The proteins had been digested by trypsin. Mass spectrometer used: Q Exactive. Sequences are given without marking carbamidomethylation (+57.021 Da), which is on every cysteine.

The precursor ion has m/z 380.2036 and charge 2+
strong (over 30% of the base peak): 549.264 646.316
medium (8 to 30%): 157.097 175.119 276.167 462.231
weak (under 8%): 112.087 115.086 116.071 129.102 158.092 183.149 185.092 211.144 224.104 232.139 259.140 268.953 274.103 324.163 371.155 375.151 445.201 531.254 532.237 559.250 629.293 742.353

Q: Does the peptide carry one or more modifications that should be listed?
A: No modifications to list.

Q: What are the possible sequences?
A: LPSGETR
Confidence in the match: very strong, 99%

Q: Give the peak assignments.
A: 549.264 y5, 646.316 y6, 276.167 y2, 462.231 y4, 157.097 PS-CO internal, 175.119 y1, 259.140 y2-NH3, 185.092 PS internal, 183.149 a2, 531.254 y5-H2O, 158.092 y1-NH3, 532.237 y5-NH3, 371.155 PSGE internal, 211.144 b2, 274.103 SGE internal, 629.293 y6-NH3, 375.151 SGET internal, 112.087 Imm-R-NH3, 445.201 y4-NH3

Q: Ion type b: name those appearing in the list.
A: b2.

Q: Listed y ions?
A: y1, y2, y4, y5 and y6.

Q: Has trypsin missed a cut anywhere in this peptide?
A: There are none.